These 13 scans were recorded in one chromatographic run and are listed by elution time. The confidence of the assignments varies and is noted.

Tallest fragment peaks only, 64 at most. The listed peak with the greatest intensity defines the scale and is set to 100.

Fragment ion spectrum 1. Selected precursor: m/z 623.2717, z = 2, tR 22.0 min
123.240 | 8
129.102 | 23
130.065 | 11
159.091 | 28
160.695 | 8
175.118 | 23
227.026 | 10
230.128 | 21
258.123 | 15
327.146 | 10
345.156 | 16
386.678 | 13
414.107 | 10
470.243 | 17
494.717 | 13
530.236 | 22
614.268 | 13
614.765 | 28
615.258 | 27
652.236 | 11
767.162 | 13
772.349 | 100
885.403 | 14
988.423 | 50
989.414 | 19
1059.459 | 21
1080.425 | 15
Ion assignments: 175.12 is y_1 +R, 772.35 is y_6, 386.68 is y_6^2, 988.42 is y_8 +SE, 494.72 is y_8^2, 1059.46 is y_9 +A, 530.24 is y_9^2, 258.12 is b_2 +WA, 345.16 is b_3 +S, 327.15 is b_3-H2O, 230.13 is a_2, 614.27 is precursor-H2O^2, 614.77 is precursor-NH3^2, 159.09 is immonium W
Interpretation: WASEPEHD[Dehydrated]HR (prob. 0.80) / WASEPE[Dehydrated]HDHR (prob. 0.05)
The site of the modification is ambiguous.
Neutral mass: 1244.529 Da

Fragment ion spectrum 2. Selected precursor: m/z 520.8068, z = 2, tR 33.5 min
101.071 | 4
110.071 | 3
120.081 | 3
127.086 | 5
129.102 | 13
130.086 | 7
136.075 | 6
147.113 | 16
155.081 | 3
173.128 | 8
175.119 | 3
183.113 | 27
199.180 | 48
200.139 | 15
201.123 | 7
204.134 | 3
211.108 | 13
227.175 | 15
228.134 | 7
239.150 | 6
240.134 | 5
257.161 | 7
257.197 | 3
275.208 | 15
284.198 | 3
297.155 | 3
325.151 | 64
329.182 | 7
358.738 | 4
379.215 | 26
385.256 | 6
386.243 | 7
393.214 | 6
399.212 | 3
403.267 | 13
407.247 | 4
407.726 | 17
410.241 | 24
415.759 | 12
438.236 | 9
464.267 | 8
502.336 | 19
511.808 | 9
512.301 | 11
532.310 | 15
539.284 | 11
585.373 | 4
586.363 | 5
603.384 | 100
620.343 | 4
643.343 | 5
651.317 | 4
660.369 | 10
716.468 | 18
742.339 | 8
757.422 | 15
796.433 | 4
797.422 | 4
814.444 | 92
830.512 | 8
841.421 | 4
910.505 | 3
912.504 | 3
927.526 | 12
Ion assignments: 147.11 is y_1 +K, 275.21 is y_2 +K, 403.27 is y_3 +Q, 502.34 is y_4 +V, 603.38 is y_5 +T, 716.47 is y_6 +I, 358.74 is y_6^2, 830.51 is y_7 +N, 415.76 is y_7^2, 211.11 is b_2 +Q[Ammonia-loss]V, 325.15 is b_3 +N, 438.24 is b_4 +I, 539.28 is b_5 +T, 129.10 is y_1-H2O, 130.09 is y_1-NH3, 257.20 is y_2-H2O, 385.26 is y_3-H2O, 386.24 is y_3-NH3, 585.37 is y_5-H2O, 586.36 is y_5-NH3, 407.25 is y_7-NH3^2, 620.34 is b_6-H2O, 183.11 is a_2, 297.16 is a_3, 410.24 is a_4, 511.81 is precursor-H2O^2, 512.30 is precursor-NH3^2, 173.13 is internal-TV-CO, 200.14 is internal-NI-CO, 201.12 is internal-TV, 228.13 is internal-NI, 257.16 is internal-QK, 329.18 is internal-NIT, 101.07 is immonium Q
Interpretation: Q[Ammonia-loss]VNITVQKK (prob. 0.65) / QVN[Ammonia-loss]ITVQKK (prob. 0.05)
The site of the modification is ambiguous.
Neutral mass: 1039.599 Da

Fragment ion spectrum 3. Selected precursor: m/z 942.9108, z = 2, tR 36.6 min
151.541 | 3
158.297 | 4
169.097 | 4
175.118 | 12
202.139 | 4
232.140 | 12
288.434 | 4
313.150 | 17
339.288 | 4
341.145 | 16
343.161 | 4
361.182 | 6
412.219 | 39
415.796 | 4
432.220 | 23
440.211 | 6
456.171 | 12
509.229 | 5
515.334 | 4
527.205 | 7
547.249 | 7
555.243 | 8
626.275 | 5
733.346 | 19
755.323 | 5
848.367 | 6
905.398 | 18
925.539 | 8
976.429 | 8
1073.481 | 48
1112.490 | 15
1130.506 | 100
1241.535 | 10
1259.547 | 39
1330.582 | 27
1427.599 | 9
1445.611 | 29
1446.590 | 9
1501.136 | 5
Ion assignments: 175.12 is y_1 +R, 232.14 is y_2 +G, 361.18 is y_3 +E, 432.22 is y_4 +A, 547.25 is y_5 +D, 733.35 is y_7 +SV, 848.37 is y_8 +D, 905.40 is y_9 +G, 976.43 is y_10 +A, 1073.48 is y_11 +P, 1130.51 is y_12 +G, 1259.55 is y_13 +E, 1330.58 is y_14 +A, 1445.61 is y_15 +D, 341.15 is b_4, 440.21 is b_5 +V, 555.24 is b_6 +D, 626.28 is b_7 +A, 755.32 is b_8 +E, 1112.49 is y_12-H2O, 1241.54 is y_13-H2O, 1427.60 is y_15-H2O, 313.15 is a_4, 412.22 is a_5, 169.10 is internal-PA
Interpretation: VGD[Dehydrated]SVDAEGPAGDSVDAEGR (prob. 0.60) / VGDS[Dehydrated]VDAEGPAGDSVDAEGR (prob. 0.15) / VGDSVD[Dehydrated]AEGPAGDSVDAEGR (prob. 0.05)
The site of the modification is ambiguous.
Neutral mass: 1883.807 Da

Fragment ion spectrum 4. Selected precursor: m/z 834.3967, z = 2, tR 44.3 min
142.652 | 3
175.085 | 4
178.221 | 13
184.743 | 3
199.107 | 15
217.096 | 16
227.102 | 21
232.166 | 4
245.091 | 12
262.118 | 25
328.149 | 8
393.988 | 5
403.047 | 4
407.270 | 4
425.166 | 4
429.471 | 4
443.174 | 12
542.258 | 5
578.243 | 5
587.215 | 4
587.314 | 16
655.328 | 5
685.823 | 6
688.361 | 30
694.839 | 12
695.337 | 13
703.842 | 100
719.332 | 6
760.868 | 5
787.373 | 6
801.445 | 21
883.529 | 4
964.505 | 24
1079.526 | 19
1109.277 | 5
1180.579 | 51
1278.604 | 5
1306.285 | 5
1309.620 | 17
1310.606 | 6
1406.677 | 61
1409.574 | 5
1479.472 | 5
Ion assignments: 587.31 is y_6, 688.36 is y_7 +T, 801.45 is y_8 +L, 964.51 is y_9 +Y, 1079.53 is y_10 +D, 1180.58 is y_11 +T, 1309.62 is y_12 +E, 1406.68 is y_13 +P, 703.84 is y_13^2, 760.87 is y_14^2 +N, 262.12 is b_2 +FN, 694.84 is y_13-H2O^2, 695.34 is y_13-NH3^2, 245.09 is b_2-NH3, 199.11 is internal-PE-CO, 227.10 is internal-PE, 328.15 is internal-PET, 443.17 is internal-PETD
Interpretation: FNPETDYLTGTD[Dehydrated]GKK (prob. 0.50) / FNPETDYLTGT[Dehydrated]DGKK (prob. 0.20)
The site of the modification is ambiguous.
Neutral mass: 1666.779 Da

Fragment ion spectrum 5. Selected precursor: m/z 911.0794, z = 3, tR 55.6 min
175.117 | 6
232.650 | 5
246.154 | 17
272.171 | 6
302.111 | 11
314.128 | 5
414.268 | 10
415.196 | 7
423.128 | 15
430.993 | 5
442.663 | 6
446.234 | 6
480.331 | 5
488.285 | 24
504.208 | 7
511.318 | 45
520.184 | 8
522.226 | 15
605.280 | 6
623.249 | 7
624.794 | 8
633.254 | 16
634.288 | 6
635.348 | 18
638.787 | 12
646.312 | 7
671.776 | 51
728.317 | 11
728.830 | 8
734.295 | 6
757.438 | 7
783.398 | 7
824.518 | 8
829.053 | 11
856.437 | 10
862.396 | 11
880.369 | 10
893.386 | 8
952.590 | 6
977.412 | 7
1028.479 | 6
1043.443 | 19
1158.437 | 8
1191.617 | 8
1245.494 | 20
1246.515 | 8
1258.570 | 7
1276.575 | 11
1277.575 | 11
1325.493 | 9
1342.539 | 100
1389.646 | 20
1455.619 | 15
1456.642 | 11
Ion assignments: 175.12 is y_1 +R, 246.15 is y_2 +A, 446.23 is y_4 +AE, 646.31 is y_6 +AE, 880.37 is y_8 +D[Dehydrated]H, 1043.44 is y_9 +Y, 522.23 is y_9^2, 1245.49 is y_11 +SD, 623.25 is y_11^2, 1342.54 is y_12 +P, 671.78 is y_12^2, 1455.62 is y_13 +L, 728.32 is y_13^2, 829.05 is y_21^3, 504.21 is b_4, 633.25 is b_5 +E, 734.30 is b_6 +T, 862.40 is b_7 +K, 977.41 is b_8 +D, 1276.58 is b_10 +WI, 638.79 is b_10^2, 1389.65 is b_11 +L, 1258.57 is b_10-H2O, 415.20 is internal-DWI, 1277.58 is b_10 13C
Interpretation: MDKEETKDWILPSDYD[Dehydrated]HAEAEAR (prob. 0.85)
Formula: C118H175N31O42S | Theoretical neutral mass: 2730.2232 Da | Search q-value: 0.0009 | Neutral mass: 2730.216 Da

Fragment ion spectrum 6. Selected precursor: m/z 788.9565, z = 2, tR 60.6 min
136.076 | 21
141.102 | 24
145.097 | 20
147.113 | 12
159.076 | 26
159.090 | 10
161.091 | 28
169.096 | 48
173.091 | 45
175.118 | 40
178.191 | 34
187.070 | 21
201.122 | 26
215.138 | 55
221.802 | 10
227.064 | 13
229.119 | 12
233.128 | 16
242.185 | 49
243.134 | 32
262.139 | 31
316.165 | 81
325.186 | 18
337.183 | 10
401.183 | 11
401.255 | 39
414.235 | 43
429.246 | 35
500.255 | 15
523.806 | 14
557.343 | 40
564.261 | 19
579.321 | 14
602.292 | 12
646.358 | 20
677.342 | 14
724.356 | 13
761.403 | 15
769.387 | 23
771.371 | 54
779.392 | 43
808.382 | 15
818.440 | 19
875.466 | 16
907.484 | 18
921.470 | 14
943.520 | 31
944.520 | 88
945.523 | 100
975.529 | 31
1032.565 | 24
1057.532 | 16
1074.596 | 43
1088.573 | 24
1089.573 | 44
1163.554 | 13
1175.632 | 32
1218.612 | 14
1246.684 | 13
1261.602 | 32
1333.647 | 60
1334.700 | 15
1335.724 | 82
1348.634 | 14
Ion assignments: 161.09 is y_2 +AA, 262.14 is y_3 +T, 779.39 is y_8, 907.48 is y_9 +K, 1335.72 is y_13, 242.19 is b_2 +LK, 557.34 is b_5 +PAF, 136.08 is immonium Y
Interpretation: LKPAFIKPYGTVTAA (prob. 0.80)
Neutral mass: 1575.898 Da

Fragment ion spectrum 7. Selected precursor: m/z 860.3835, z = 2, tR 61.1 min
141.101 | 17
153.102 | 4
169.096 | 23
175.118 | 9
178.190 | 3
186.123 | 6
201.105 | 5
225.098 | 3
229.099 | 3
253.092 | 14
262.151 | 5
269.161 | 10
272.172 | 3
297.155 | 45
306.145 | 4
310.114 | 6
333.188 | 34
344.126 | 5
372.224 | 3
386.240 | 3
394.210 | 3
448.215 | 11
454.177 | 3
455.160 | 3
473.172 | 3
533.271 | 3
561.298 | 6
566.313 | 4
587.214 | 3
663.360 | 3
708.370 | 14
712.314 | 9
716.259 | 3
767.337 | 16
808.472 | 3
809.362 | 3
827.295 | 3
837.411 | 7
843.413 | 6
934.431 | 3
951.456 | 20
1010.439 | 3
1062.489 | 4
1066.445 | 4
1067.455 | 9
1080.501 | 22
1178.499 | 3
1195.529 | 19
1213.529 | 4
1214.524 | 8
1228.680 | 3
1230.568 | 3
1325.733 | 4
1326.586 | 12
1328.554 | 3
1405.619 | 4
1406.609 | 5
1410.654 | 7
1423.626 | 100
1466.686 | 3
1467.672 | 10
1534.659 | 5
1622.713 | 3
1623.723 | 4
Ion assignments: 175.12 is y_1 +R, 262.15 is y_2 +S, 333.19 is y_3 +A, 448.22 is y_4 +D, 561.30 is y_5 +I, 708.37 is y_6 +F, 837.41 is y_7 +E, 951.46 is y_8 +N, 1080.50 is y_9 +E, 1195.53 is y_10 +D, 1423.63 is y_12 +PM, 712.31 is y_12^2, 1622.71 is y_14 +AQ, 169.10 is b_2 +PA, 297.16 is b_3 +Q, 394.21 is b_4 +P, 934.43 is y_8-NH3, 1062.49 is y_9-H2O, 1178.50 is y_10-NH3, 1405.62 is y_12-H2O, 1406.61 is y_12-NH3, 1534.66 is y_13-NH3, 767.34 is y_13-H2O^2, 141.10 is a_2, 269.16 is a_3, 201.11 is internal-PM-CO, 229.10 is internal-PM, 344.13 is internal-PMD, 473.17 is internal-PMDE, 587.21 is internal-PMDEN, 716.26 is internal-PMDENE, 1623.72 is y_14 13C
Interpretation: PAQPMDENEFIDASR (prob. 0.99)
Formula: C72H110N20O27S | Theoretical neutral mass: 1718.7570 Da | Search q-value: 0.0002 | Neutral mass: 1718.752 Da

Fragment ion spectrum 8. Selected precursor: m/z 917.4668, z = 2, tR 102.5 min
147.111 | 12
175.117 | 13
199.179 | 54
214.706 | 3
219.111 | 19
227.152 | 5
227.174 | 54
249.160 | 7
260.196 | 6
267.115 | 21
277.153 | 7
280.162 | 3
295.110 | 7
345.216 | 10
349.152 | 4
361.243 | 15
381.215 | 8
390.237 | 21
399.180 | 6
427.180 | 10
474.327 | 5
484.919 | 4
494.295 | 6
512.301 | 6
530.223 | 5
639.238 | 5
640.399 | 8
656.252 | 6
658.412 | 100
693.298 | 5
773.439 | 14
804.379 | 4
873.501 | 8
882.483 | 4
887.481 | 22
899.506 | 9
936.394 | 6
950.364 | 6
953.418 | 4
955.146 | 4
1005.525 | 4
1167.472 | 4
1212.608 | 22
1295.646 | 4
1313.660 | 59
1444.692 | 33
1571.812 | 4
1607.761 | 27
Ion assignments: 147.11 is y_1 +K, 260.20 is y_2 +I, 361.24 is y_3 +T, 474.33 is y_4 +L, 658.41 is y_6 +PS, 773.44 is y_7 +D, 887.48 is y_8 +N, 1212.61 is y_11 +D[Dehydrated]EV, 1313.66 is y_12 +T, 1444.69 is y_13 +M, 1607.76 is y_14 +Y, 804.38 is y_14^2, 227.17 is b_2 +IL, 390.24 is b_3 +Y, 640.40 is y_6-H2O, 1295.65 is y_12-H2O, 199.18 is a_2, 249.16 is internal-LY-CO, 267.12 is internal-YM-CO, 277.15 is internal-LY, 295.11 is internal-YM, 427.18 is internal-TD[Dehydrated]EV
Interpretation: ILYMTD[Dehydrated]EVNDPSLTIK (prob. 0.80) / ILYMTDE[Dehydrated]VNDPSLTIK (prob. 0.05)
The site of the modification is ambiguous.
Neutral mass: 1832.919 Da

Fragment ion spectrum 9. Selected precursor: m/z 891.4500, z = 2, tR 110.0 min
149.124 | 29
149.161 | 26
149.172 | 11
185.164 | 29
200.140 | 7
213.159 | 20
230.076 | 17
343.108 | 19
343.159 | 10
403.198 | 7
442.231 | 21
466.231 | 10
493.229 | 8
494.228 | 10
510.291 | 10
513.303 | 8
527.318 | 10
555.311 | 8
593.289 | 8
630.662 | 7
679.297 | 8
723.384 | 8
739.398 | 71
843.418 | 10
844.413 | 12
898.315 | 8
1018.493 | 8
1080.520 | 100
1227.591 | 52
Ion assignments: 513.30 is y_5, 739.40 is y_7 +PE, 1080.52 is y_10 +PED, 1227.59 is y_11 +F, 213.16 is b_2 +LV, 442.23 is b_4 +DN, 555.31 is b_5 +I, 185.16 is a_2, 527.32 is a_5, 230.08 is internal-DN, 343.16 is internal-DNI, 593.29 is internal-PED[Dehydrated]GLV
Interpretation: LVDNIFPEDPED[Dehydrated]GLVK (prob. 0.35)
Neutral mass: 1780.885 Da

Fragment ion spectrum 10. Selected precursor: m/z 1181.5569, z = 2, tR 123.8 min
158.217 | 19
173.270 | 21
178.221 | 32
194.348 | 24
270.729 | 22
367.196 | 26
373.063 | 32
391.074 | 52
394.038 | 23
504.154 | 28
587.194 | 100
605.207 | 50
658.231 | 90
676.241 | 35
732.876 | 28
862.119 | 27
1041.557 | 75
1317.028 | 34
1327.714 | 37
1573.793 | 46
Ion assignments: 367.20 is y_3 +YGK, 1041.56 is y_9, 1327.71 is y_12 +TGK, 1573.79 is y_14 +DM, 391.07 is b_3 +C[Pyro-carbamidomethyl]SC[Carbamidomethyl], 504.15 is b_4 +L, 605.21 is b_5 +T, 676.24 is b_6 +A, 373.06 is b_3-H2O, 587.19 is b_5-H2O, 658.23 is b_6-H2O
Interpretation: C[Pyro-carbamidomethyl]SC[Carbamidomethyl]LTALDMTGKPVYTLTYGK (prob. 0.40)
Neutral mass: 2361.099 Da

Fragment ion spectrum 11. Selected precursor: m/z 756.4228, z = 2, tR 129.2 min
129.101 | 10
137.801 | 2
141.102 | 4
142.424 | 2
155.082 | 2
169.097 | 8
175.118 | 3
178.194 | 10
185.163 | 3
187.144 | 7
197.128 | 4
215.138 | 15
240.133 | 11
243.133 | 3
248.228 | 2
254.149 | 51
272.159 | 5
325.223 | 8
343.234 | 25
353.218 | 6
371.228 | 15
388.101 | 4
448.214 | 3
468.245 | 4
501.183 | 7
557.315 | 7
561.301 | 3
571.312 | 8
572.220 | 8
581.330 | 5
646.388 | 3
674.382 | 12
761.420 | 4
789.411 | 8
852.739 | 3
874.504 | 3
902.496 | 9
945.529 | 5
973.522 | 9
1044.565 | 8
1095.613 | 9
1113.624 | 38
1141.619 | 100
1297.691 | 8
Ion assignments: 175.12 is y_1 +R, 448.21 is y_4 +TS[Formyl]G, 561.30 is y_5 +I, 674.38 is y_6 +L, 789.41 is y_7 +D, 902.50 is y_8 +L, 973.52 is y_9 +A, 1044.57 is y_10 +A, 1141.62 is y_11 +P, 571.31 is y_11^2, 215.14 is b_2 +LT, 272.16 is b_3 +G, 371.23 is b_4 +V, 197.13 is b_2-H2O, 254.15 is b_3-H2O, 353.22 is b_4-H2O, 187.14 is a_2, 343.23 is a_4, 141.10 is internal-PA-CO, 169.10 is internal-PA, 240.13 is internal-PAA, 468.25 is internal-PAALD, 581.33 is internal-PAALDL
Interpretation: LTGVPAALDLITS[Formyl]GR (prob. 0.65) / LTGVPAALDLIT[Formyl]SGR (prob. 0.25)
The site of the modification is ambiguous.
Neutral mass: 1510.831 Da

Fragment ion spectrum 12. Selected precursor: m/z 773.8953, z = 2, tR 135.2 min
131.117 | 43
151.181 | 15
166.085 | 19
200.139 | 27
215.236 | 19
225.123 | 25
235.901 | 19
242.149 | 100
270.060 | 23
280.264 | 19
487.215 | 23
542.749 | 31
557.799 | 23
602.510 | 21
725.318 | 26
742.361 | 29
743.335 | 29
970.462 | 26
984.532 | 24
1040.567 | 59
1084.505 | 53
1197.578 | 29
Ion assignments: 166.09 is y_1 +F, 742.36 is b_6, 970.46 is b_8 +LD, 1084.51 is b_9 +N, 542.75 is b_9^2, 1197.58 is b_10 +L, 725.32 is b_6-NH3
Interpretation: QNRDEVLDNLLAF (prob. 0.85)
Formula: C67H107N19O23 | Theoretical neutral mass: 1545.7787 Da | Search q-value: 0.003 | Neutral mass: 1545.776 Da

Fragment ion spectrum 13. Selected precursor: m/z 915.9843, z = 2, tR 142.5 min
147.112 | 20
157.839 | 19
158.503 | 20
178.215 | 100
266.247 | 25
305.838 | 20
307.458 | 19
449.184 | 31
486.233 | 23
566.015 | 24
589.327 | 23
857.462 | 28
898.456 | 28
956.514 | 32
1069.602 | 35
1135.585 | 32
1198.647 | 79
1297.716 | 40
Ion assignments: 147.11 is y_1 +K, 857.46 is y_8, 956.51 is y_9 +V, 1069.60 is y_10 +L, 1198.65 is y_11 +E, 1297.72 is y_12 +V
Interpretation: LGFSEVELVQMVVD[Dehydrated]GVK (prob. 0.35)
Neutral mass: 1829.954 Da

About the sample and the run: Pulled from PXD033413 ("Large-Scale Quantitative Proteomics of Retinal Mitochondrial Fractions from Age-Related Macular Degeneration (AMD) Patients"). The sample was prepared from Homo sapiens. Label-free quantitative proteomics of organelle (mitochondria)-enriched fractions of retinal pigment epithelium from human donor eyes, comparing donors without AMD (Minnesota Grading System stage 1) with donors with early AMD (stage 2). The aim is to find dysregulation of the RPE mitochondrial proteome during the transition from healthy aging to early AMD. The sample: material: retinal pigment epithelium, organelle-enriched fraction; clinical group: early AMD (Minnesota Grading System stage 2). Digestion protease: trypsin. For these measurements the instrument was Orbitrap Fusion Lumos.